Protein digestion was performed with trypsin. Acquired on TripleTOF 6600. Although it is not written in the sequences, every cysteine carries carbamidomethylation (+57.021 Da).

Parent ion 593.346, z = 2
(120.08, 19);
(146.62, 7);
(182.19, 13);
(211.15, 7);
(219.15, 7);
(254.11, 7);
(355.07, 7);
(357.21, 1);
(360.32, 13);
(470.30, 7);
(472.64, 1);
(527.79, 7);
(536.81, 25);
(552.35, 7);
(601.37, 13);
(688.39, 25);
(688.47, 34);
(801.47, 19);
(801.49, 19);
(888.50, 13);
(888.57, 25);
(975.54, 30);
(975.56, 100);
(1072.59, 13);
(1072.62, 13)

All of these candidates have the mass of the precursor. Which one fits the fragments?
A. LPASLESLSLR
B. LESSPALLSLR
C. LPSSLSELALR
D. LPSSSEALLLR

The answer is C.

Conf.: secure
Annotation: y5 601.37, y6 688.39, y7 801.49, y8 888.50, y9 975.54, y10 1072.59, y10++ 536.81, b2 211.15, y10-H2O++ 527.79